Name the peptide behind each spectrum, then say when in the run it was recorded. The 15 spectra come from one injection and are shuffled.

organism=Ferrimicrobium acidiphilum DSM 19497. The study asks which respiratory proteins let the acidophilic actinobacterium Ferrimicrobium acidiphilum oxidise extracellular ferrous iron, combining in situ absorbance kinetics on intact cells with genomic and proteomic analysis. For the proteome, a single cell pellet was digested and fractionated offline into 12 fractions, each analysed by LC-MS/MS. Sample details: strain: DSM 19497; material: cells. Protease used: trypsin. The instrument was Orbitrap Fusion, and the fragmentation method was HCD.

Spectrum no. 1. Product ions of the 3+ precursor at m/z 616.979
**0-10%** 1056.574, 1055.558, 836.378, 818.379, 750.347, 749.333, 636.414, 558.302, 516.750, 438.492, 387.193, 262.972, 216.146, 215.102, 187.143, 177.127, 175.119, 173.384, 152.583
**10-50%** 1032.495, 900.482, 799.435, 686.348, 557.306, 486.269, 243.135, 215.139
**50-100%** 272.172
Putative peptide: LEVDEYSLTLEAVDPR (high, 99%)
Assigned peaks: {"175.12": "y1 +R", "272.17": "y2 +P", "486.27": "y4 +VD", "557.31": "y5 +A", "686.35": "y6 +E", "799.44": "y7 +L", "900.48": "y8 +T", "243.14": "b2 +LE", "749.33": "b6", "836.38": "b7 +S", "1032.50": "b9-H2O", "215.14": "a2", "215.10": "int VD"}
tR = 39.0 min

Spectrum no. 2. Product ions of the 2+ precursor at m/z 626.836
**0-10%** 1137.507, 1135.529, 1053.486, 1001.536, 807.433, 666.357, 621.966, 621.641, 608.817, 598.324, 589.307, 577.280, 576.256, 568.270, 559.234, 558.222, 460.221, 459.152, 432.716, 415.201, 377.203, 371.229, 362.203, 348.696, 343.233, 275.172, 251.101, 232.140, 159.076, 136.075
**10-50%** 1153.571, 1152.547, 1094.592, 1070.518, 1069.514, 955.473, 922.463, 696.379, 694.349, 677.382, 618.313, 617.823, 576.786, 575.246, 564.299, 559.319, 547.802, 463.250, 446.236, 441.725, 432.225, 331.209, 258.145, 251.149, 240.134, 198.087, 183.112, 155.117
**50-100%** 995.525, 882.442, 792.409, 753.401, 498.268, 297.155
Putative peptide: GTVLEGHLDVGR (high, 99%)
Assigned peaks: {"232.14": "y2 +GR", "331.21": "y3 +V", "446.24": "y4 +D", "559.32": "y5 +L", "696.38": "y6 +H", "348.70": "y6++", "753.40": "y7 +G", "377.20": "y7++", "882.44": "y8 +E", "441.73": "y8++", "995.53": "y9 +L", "498.27": "y9++", "1094.59": "y10 +V", "547.80": "y10++", "598.32": "y11++ +T", "159.08": "b2 +GT", "258.15": "b3 +V", "371.23": "b4 +L", "694.35": "b7 +EGH", "807.43": "b8 +L", "922.46": "b9 +D", "432.72": "y8-H2O++", "240.13": "b3-H2O", "343.23": "a4", "666.36": "a7", "251.15": "int HL"}
tR = 25.5 min

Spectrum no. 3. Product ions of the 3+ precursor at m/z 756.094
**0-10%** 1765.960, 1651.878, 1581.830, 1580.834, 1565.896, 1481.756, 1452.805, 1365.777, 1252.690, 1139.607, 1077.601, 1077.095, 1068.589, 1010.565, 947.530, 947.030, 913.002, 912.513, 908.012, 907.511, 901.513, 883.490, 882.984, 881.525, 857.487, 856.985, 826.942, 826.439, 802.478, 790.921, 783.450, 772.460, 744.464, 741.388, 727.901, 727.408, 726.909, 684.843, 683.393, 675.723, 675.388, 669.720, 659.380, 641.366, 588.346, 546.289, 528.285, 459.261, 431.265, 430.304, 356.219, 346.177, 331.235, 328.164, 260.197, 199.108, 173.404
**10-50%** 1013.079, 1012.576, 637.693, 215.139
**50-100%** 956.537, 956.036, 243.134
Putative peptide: IEIPTFLSLLEEHSNIVAIK (high, 99%)
Assigned peaks: {"260.20": "y2 +IK", "331.24": "y3 +A", "430.30": "y4 +V", "744.46": "y7 +SNI", "881.53": "y8 +H", "1010.57": "y9 +E", "1139.61": "y10 +E", "1252.69": "y11 +L", "1365.78": "y12 +L", "683.39": "y12++", "1452.81": "y13 +S", "726.91": "y13++", "1565.90": "y14 +L", "783.45": "y14++", "856.99": "y15++ +F", "907.51": "y16++ +T", "956.04": "y17++ +P", "637.69": "y17+++", "1012.58": "y18++ +I", "675.39": "y18+++", "1077.10": "y19++ +E", "243.13": "b2 +IE", "356.22": "b3 +I", "901.51": "b8", "947.03": "y17-H2O++", "947.53": "y17-NH3++", "1068.59": "y19-NH3++", "883.49": "b8-H2O", "215.14": "a2", "199.11": "int PT", "328.16": "int PTF-H2O", "346.18": "int PTF", "459.26": "int IPTF", "546.29": "int PTFLS", "659.38": "int PTFLSL", "675.72": "y18+++ iso1", "727.41": "y13++ iso1", "857.49": "y15++ iso1", "908.01": "y16++ iso1", "956.54": "y17++ iso1", "1013.08": "y18++ iso1", "1077.60": "y19++ iso1"}
tR = 48.6 min

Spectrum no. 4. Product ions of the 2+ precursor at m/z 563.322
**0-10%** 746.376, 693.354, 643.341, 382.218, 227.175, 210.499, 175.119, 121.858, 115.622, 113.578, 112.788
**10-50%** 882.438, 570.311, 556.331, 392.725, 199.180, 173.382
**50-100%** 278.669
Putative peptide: IIDLDPQRR (fairly high, 95%)
Assigned peaks: {"175.12": "y1 +R", "556.33": "y4 +PQR", "278.67": "y4++", "392.73": "y6++ +LD", "227.18": "b2 +II", "570.31": "b5 +DLD", "882.44": "y7-NH3", "199.18": "a2", "382.22": "int PQR"}
tR = 23.0 min

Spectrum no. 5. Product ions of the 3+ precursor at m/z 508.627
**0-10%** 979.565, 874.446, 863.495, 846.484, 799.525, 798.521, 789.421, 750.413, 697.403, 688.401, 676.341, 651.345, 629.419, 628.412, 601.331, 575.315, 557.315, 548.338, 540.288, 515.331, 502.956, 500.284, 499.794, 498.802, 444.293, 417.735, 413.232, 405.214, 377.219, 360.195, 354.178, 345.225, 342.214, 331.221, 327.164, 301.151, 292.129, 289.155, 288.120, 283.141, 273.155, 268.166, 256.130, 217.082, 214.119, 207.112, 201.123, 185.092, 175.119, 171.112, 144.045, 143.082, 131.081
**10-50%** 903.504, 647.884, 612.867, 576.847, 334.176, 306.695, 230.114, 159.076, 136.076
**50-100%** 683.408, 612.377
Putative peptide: SAAAAGVGGVILPERR (high, 99%)
Assigned peaks: {"175.12": "y1 +R", "331.22": "y2 +R", "557.32": "y4 +PE", "498.80": "y9++", "548.34": "y10++ +V", "576.85": "y11++ +G", "647.88": "y13++ +AA", "683.41": "y14++ +A", "159.08": "b2 +SA", "230.11": "b3 +A", "301.15": "b4 +A", "540.29": "y4-NH3", "979.57": "y9-NH3", "283.14": "b4-H2O", "354.18": "b5-H2O", "131.08": "a2", "273.16": "a4", "502.96": "precursor-NH3+++", "214.12": "int AAA"}
Apparently also in the isolation window: LGYAPAVVAR, charge 2, m/z 508.80; its peaks: b2 171.11, b3 334.18, y3 345.23, b4 405.21, y4 444.29, y5 515.33, y8 846.48, y9 903.50
tR = 25.9 min

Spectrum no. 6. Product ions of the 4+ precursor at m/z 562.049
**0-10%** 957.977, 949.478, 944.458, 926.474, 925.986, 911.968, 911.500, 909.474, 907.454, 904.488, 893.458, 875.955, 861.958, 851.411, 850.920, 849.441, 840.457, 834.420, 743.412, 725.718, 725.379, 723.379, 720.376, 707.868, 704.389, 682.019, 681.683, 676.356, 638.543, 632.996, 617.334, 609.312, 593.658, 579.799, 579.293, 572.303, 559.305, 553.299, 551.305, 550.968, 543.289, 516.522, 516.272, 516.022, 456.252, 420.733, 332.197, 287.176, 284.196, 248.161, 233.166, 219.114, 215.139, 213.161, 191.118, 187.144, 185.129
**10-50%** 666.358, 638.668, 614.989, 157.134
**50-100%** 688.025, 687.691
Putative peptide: ALFAQGSRPAEGRPELM[Oxidation]GITK (high, 99%)
Assigned peaks: {"248.16": "y2 +TK", "904.49": "y8", "559.31": "y10++ +GR", "707.87": "y13++ +PAE", "553.30": "y15+++ +SR", "572.30": "y16+++ +G", "614.99": "y17+++ +Q", "638.67": "y18+++ +A", "687.69": "y19+++ +F", "516.02": "y19++++", "725.38": "y20+++ +L", "185.13": "b2 +AL", "332.20": "b3 +F", "849.44": "y16-NH3++", "157.13": "a2", "187.14": "int IT-CO", "191.12": "int FA-CO", "215.14": "int IT", "219.11": "int FA", "516.27": "y19++++ iso1", "516.52": "y19++++ iso2", "688.03": "y19+++ iso1", "725.72": "y20+++ iso1"}
tR = 25.9 min

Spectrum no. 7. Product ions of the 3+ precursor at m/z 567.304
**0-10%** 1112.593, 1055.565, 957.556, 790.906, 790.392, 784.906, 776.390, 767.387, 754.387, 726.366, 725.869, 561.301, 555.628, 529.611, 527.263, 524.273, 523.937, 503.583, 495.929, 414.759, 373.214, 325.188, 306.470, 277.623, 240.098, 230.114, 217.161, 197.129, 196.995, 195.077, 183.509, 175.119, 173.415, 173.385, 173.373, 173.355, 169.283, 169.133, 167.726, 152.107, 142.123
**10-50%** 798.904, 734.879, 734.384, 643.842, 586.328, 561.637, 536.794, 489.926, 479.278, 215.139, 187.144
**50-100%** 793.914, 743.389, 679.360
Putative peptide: LTQADVDEALAEIRR (high, 99%)
Assigned peaks: {"175.12": "y1 +R", "414.76": "y7++", "957.56": "y8 +E", "479.28": "y8++", "536.79": "y9++ +D", "586.33": "y10++ +V", "643.84": "y11++ +D", "679.36": "y12++ +A", "743.39": "y13++ +Q", "495.93": "y13+++", "793.91": "y14++ +T", "529.61": "y14+++", "215.14": "b2 +LT", "734.38": "y13-H2O++", "734.88": "y13-NH3++", "784.91": "y14-H2O++", "197.13": "b2-H2O", "325.19": "b3-H2O", "187.14": "a2", "561.30": "precursor-H2O+++", "230.11": "int TQ"}
tR = 34.9 min

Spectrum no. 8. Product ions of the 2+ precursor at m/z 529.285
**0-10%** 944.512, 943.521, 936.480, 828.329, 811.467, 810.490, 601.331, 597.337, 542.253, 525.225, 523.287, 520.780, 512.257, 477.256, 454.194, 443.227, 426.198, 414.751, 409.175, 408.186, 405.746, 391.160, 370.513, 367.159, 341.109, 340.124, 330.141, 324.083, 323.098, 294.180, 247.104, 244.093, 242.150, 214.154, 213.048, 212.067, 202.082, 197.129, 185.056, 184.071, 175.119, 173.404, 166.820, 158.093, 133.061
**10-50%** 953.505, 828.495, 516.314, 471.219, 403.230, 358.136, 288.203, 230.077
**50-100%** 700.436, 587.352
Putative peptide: NDQIALDLR (high, 99%)
Assigned peaks: {"175.12": "y1 +R", "288.20": "y2 +L", "403.23": "y3 +D", "516.31": "y4 +L", "587.35": "y5 +A", "294.18": "y5++", "700.44": "y6 +I", "828.50": "y7 +Q", "414.75": "y7++", "943.52": "y8 +D", "230.08": "b2 +ND", "358.14": "b3 +Q", "471.22": "b4 +I", "542.25": "b5 +A", "158.09": "y1-NH3", "810.49": "y7-H2O", "811.47": "y7-NH3", "405.75": "y7-H2O++", "212.07": "b2-H2O", "213.05": "b2-NH3", "340.12": "b3-H2O", "341.11": "b3-NH3", "454.19": "b4-NH3", "525.23": "b5-NH3", "202.08": "a2", "330.14": "a3", "443.23": "a4", "214.15": "int QI-CO", "242.15": "int QI", "244.09": "int DQ"}
tR = 29.9 min

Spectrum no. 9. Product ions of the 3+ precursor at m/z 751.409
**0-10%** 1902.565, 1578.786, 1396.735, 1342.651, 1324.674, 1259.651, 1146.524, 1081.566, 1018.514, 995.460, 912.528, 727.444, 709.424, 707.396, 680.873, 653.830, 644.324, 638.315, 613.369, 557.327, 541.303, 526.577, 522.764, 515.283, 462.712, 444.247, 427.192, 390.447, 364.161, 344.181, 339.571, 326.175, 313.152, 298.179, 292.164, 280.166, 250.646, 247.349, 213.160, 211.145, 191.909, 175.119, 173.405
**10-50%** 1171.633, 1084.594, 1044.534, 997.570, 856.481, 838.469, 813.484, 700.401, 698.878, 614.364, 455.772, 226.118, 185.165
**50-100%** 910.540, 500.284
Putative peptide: VLSGSLGLEPQSSSPLSIPIDR (high, 99%)
Assigned peaks: {"175.12": "y1 +R", "500.28": "y4 +PID", "250.65": "y4++", "613.37": "y5 +I", "700.40": "y6 +S", "813.48": "y7 +L", "910.54": "y8 +P", "455.77": "y8++", "997.57": "y9 +S", "1084.59": "y10 +S", "1171.63": "y11 +S", "1396.74": "y13 +PQ", "698.88": "y13++", "213.16": "b2 +VL", "444.25": "b5 +SGS", "557.33": "b6 +L", "727.44": "b8 +GL", "856.48": "b9 +E", "298.18": "y5-H2O++", "709.42": "b8-H2O", "838.47": "b9-H2O", "1324.67": "b14-H2O", "185.17": "a2", "211.15": "int PL", "226.12": "int PQ", "313.15": "int PQS"}
tR = 59.6 min

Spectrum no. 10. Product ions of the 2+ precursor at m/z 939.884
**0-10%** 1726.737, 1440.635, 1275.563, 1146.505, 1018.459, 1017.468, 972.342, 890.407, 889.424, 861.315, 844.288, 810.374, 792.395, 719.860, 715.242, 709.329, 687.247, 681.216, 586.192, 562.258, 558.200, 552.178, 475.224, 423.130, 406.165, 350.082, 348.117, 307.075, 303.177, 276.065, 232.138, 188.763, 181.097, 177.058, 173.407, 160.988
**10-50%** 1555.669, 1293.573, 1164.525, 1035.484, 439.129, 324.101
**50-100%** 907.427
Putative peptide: YC[Carbamidomethyl]DFEEQPTFSGDAGR (high, 99%)
Assigned peaks: {"232.14": "y2 +GR", "303.18": "y3 +A", "475.22": "y5 +GD", "562.26": "y6 +S", "709.33": "y7 +F", "810.37": "y8 +T", "907.43": "y9 +P", "1035.48": "y10 +Q", "1164.53": "y11 +E", "1293.57": "y12 +E", "1440.64": "y13 +F", "1555.67": "y14 +D", "324.10": "b2 +YC[Carbamidomethyl]", "439.13": "b3 +D", "586.19": "b4 +F", "715.24": "b5 +E", "844.29": "b6 +E", "972.34": "b7 +Q", "889.42": "y9-H2O", "890.41": "y9-NH3", "1017.47": "y10-H2O", "1018.46": "y10-NH3", "1146.51": "y11-H2O", "1275.56": "y12-H2O", "558.20": "a4", "687.25": "a5", "276.07": "int C[Carbamidomethyl]D", "423.13": "int C[Carbamidomethyl]DF", "552.18": "int C[Carbamidomethyl]DFE"}
tR = 30.2 min

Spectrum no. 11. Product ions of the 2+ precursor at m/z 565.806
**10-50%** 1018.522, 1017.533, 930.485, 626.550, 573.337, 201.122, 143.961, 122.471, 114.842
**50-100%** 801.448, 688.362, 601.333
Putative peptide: LSELDNAQLK (high, 99%)
Assigned peaks: {"573.34": "y5", "688.36": "y6 +D", "801.45": "y7 +L", "930.49": "y8 +E", "1017.53": "y9 +S", "201.12": "b2 +LS"}
tR = 25.4 min

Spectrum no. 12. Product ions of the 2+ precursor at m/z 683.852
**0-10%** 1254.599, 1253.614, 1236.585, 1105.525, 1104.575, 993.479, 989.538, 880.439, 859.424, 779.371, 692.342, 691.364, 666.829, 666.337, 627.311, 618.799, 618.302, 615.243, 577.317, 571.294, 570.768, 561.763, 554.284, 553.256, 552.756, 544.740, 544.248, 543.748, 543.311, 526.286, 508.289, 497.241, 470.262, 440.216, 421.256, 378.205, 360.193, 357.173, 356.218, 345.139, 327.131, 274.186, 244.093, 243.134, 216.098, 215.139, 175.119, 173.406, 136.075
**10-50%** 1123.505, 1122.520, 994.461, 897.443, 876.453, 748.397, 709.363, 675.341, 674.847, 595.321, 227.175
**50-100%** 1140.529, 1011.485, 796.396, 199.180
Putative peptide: LLENTSNSSFVR (high, 99%)
Assigned peaks: {"175.12": "y1 +R", "274.19": "y2 +V", "421.26": "y3 +F", "508.29": "y4 +S", "595.32": "y5 +S", "709.36": "y6 +N", "796.40": "y7 +S", "897.44": "y8 +T", "1011.49": "y9 +N", "1140.53": "y10 +E", "570.77": "y10++", "1253.61": "y11 +L", "627.31": "y11++", "227.18": "b2 +LL", "356.22": "b3 +E", "470.26": "b4 +N", "859.42": "b8", "692.34": "y6-NH3", "779.37": "y7-NH3", "440.22": "y8-H2O++", "993.48": "y9-H2O", "994.46": "y9-NH3", "497.24": "y9-H2O++", "1122.52": "y10-H2O", "1123.51": "y10-NH3", "561.76": "y10-H2O++", "1236.59": "y11-NH3", "618.30": "y11-H2O++", "618.80": "y11-NH3++", "554.28": "b5-NH3", "199.18": "a2", "674.85": "precursor-H2O++", "675.34": "precursor-NH3++", "215.14": "int LE-CO", "216.10": "int NT", "243.13": "int LE", "244.09": "int EN", "327.13": "int ENT-H2O", "345.14": "int ENT"}
tR = 25.9 min

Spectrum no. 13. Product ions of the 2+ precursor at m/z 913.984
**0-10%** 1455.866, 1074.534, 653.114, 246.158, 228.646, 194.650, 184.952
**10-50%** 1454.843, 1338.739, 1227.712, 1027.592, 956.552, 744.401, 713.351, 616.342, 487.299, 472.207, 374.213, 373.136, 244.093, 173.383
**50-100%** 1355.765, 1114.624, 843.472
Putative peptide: DQEVQLSAIVQELQAR (high, 99%)
Assigned peaks: {"246.16": "y2 +AR", "374.21": "y3 +Q", "487.30": "y4 +L", "616.34": "y5 +E", "744.40": "y6 +Q", "843.47": "y7 +V", "956.55": "y8 +I", "1027.59": "y9 +A", "1114.62": "y10 +S", "1227.71": "y11 +L", "1355.77": "y12 +Q", "1454.84": "y13 +V", "244.09": "b2 +DQ", "373.14": "b3 +E", "472.21": "b4 +V", "713.35": "b6 +QL", "1338.74": "y12-NH3"}
tR = 42.8 min

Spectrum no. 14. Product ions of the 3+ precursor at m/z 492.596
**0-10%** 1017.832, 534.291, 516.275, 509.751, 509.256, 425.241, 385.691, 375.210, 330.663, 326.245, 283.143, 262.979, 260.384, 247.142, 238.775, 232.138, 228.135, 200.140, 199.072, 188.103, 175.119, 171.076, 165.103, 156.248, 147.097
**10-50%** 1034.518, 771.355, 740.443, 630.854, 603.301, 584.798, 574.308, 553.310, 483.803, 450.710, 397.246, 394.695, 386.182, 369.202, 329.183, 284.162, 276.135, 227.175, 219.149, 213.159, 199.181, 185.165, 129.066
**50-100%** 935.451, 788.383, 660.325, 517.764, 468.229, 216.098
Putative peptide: TNLIVFQGSFHGR (high, 99%)
Assigned peaks: {"175.12": "y1 +R", "232.14": "y2 +G", "369.20": "y3 +H", "516.28": "y4 +F", "603.30": "y5 +S", "660.33": "y6 +G", "330.66": "y6++", "788.38": "y7 +Q", "394.70": "y7++", "935.45": "y8 +F", "468.23": "y8++", "1034.52": "y9 +V", "517.76": "y9++", "574.31": "y10++ +I", "630.85": "y11++ +L", "216.10": "b2 +TN", "329.18": "b3 +L", "771.36": "y7-NH3", "385.69": "y7-H2O++", "386.18": "y7-NH3++", "509.26": "y9-NH3++", "199.07": "b2-NH3", "425.24": "b4-NH3", "188.10": "a2", "185.17": "int IV-CO", "199.18": "int LI-CO", "200.14": "int NL-CO", "213.16": "int IV", "227.18": "int LI", "228.14": "int NL", "276.14": "int FQ", "326.25": "int LIV"}
tR = 33.7 min

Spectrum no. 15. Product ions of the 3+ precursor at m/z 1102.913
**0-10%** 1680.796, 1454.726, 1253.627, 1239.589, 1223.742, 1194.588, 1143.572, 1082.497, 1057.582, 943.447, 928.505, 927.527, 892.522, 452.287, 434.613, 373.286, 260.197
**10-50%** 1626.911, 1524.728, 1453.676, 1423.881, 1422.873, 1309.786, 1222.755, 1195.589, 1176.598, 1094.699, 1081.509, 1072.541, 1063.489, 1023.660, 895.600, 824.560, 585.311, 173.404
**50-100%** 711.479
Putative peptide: AMTTFSSQQVLMQAGVGM[Oxidation]LSQAQALPQLILK (high, 98%)
Assigned peaks: {"260.20": "y2 +LK", "373.29": "y3 +I", "711.48": "y6 +PQL", "824.56": "y7 +L", "895.60": "y8 +A", "1023.66": "y9 +Q", "1094.70": "y10 +A", "1222.76": "y11 +Q", "1309.79": "y12 +S", "1422.87": "y13 +L", "1626.91": "y15 +GM[Oxidation]", "927.53": "y18++ +AGV", "1081.51": "b10", "1194.59": "b11 +L", "1453.68": "b13 +MQ", "1524.73": "b14 +A", "1680.80": "b16 +GV", "1063.49": "b10-H2O", "452.29": "int LPQL", "1423.88": "y13 iso1"}
tR = 46.3 min